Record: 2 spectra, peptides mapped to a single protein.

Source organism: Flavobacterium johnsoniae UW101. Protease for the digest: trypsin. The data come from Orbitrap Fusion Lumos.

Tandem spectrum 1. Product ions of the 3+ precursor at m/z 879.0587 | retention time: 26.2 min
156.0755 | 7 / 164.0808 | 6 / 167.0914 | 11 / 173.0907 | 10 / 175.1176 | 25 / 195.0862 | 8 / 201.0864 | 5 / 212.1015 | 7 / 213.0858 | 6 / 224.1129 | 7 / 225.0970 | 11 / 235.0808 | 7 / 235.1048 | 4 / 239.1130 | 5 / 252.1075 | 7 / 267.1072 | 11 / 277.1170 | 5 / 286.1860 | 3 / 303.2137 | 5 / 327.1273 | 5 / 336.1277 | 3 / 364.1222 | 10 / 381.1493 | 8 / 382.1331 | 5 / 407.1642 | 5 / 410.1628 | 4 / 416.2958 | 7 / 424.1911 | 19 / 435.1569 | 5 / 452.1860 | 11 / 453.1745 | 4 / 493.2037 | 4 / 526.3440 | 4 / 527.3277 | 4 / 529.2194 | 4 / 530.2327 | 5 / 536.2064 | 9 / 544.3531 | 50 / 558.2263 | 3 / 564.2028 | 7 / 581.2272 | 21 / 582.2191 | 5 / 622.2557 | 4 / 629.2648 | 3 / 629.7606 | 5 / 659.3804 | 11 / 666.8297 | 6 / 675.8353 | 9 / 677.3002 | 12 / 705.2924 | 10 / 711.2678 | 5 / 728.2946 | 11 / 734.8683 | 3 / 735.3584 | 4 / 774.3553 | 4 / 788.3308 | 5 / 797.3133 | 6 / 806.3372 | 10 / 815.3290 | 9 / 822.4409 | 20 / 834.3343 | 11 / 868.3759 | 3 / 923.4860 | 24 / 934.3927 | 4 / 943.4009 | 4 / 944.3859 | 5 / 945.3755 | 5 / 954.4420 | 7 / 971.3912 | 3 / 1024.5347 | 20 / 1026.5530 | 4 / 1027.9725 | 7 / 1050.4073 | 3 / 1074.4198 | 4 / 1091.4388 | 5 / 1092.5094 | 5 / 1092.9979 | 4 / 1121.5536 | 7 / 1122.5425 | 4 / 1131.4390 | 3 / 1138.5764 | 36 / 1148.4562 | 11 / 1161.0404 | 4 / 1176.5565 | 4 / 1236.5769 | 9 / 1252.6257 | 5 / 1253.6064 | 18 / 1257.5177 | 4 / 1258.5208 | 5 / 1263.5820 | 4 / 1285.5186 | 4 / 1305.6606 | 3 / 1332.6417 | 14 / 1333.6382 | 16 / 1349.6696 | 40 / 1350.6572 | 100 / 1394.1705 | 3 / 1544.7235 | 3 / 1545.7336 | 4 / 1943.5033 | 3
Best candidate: AENHEFSFEGHPN[+0.9840]NTTYDQLKR - 85%; AENHEFSFEGHPNN[+0.9840]TTYDQLKR - 10%
Identified fragments, taking the likeliest candidate: GH-CO internal 167.0914, a2 173.0907, y1 175.1176, GH internal 195.0862, b2 201.0864, PN[+0.9840] internal 213.0858, NH-CO internal 224.1129, FS internal 235.1048, HE-CO internal 239.1130, NH internal 252.1075, HE internal 267.1072, EF internal 277.1170, y2-NH3 286.1860, y2 303.2137, PN[+0.9840]N internal 327.1273, ENH internal 381.1493, GHPN[+0.9840] internal 407.1642, y3 416.2958, a4 424.1911, b4-NH3 435.1569, b4 452.1860, y4-H2O 526.3440, y4-NH3 527.3277, PN[+0.9840]NTT internal 529.2194, y4 544.3531, b5-NH3 564.2028, b5 581.2272, y5 659.3804, y11-H2O++ 666.8297, y11++ 675.8353, b6-NH3 711.2678, b6 728.2946, y12-H2O++ 735.3584, y19+++ 774.3553, b7-H2O 797.3133, b7 815.3290, y6 822.4409, y7 923.4860, b8-H2O 944.3859, b8-NH3 945.3755, y16++ 954.4420, y8 1024.5347, y17++ 1027.9725, b9-NH3 1074.4198, b9 1091.4388, y18++ 1092.5094, y9-NH3 1121.5536, b10-NH3 1131.4390, y9 1138.5764, b10 1148.4562, y19++ 1161.0404, y10-NH3 1236.5769, y10 1253.6064, a11 1257.5177, a11 M+1 1258.5208, b11 1285.5186, y11-H2O 1332.6417, y11-NH3 1333.6382, y11 1350.6572, y13 1544.7235, y13 M+1 1545.7336

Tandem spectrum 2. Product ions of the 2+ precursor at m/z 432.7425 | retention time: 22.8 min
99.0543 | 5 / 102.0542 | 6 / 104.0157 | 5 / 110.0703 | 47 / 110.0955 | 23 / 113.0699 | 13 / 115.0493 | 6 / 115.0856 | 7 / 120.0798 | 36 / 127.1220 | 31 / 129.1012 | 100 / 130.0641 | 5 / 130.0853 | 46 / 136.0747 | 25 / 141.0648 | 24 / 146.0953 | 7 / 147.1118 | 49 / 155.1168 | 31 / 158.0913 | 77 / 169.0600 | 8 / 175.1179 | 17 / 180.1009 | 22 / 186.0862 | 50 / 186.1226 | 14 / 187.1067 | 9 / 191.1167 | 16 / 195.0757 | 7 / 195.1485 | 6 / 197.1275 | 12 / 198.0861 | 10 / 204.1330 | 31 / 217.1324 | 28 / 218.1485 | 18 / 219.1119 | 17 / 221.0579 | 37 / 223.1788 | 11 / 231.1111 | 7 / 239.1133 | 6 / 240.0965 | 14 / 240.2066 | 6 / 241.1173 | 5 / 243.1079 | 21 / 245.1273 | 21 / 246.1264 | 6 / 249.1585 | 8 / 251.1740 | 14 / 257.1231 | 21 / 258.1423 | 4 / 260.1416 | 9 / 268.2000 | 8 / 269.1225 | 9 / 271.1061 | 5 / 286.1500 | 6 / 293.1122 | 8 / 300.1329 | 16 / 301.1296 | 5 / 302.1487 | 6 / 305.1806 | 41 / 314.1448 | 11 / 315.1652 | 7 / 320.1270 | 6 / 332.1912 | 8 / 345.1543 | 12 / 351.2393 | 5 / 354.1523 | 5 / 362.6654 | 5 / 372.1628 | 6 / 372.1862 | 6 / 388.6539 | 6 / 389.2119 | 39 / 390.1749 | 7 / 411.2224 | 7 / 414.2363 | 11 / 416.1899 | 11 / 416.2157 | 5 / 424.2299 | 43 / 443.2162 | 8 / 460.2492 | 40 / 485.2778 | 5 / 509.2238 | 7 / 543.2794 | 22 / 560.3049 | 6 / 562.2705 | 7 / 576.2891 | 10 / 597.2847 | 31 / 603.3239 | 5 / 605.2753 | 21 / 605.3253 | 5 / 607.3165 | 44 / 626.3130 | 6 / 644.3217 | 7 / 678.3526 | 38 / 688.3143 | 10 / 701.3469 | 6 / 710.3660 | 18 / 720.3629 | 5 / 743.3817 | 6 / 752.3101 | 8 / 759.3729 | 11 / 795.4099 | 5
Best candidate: [+26.0157]-KLYETGK - 90%
Identified fragments: imm. E 102.0542, a1 127.1220, y1-H2O 129.1012, y1-NH3 130.0853, imm. Y 136.0747, y1 147.1118, b1 155.1168, y2-H2O 186.1226, y2-NH3 187.1067, y2 204.1330, a2 240.2066, b2-NH3 251.1740, b2 268.2000, y3 305.1806, b3-NH3 414.2363, y4-H2O 416.2157, precursor-NH3++ 424.2299, b4-NH3 543.2794, b4 560.3049, y5 597.2847, b5-NH3 644.3217, b6-NH3 701.3469, y6 710.3660

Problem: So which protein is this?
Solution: Coproporphyrinogen-III oxidase (Fjoh_2542, A5FGU6).

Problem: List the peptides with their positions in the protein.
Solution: AENHEFSFEGHPNNTTYDQLKR (137-158), KLYETGK (269-275).

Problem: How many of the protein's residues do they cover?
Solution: In residues: 29 of 454, or 6%.